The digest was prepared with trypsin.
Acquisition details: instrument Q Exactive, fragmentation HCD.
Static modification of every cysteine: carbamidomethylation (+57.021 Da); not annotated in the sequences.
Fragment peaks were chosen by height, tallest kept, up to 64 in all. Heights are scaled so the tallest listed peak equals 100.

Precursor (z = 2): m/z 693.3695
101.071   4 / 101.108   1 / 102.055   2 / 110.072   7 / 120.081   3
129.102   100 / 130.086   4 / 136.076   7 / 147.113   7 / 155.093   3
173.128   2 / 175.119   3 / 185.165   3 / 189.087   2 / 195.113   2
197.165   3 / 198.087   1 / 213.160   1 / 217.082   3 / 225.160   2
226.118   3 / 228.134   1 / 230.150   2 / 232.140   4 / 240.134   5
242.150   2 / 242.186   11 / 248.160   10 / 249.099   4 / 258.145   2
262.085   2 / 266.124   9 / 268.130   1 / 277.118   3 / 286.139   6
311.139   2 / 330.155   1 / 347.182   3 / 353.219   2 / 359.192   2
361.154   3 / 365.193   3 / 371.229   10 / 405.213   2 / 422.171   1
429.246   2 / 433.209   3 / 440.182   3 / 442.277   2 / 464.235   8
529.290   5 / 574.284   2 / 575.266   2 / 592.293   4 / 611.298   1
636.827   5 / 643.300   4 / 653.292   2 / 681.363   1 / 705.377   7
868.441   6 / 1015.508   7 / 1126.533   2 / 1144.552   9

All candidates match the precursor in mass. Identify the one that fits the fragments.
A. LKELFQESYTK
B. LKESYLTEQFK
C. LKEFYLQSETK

Select C (LKEFYLQSETK). b and y ions with a match: 7 for A, 6 for B and 12 for C.

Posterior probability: 99%
Ion assignments: {"y1": 147.113, "y2": 248.160, "y4": 464.235, "y5": 592.293, "y6": 705.377, "y7": 868.441, "y8": 1015.508, "y9": 1144.552, "y10 2+": 636.827, "b2": 242.186, "b3": 371.229, "b5": 681.363, "y1-H2O": 129.102, "y1-NH3": 130.086, "y2-H2O": 230.150, "y3-H2O": 359.192, "y5-H2O": 574.284, "y5-NH3": 575.266, "y9-H2O": 1126.533, "b2-NH3": 225.160, "b3-H2O": 353.219, "int(KEF)": 405.213, "int(EFY-H2O)": 422.171, "int(EFY)": 440.182, "Q immonium": 101.071, "K immonium": 101.108, "E immonium": 102.055, "F immonium": 120.081, "Y immonium": 136.076}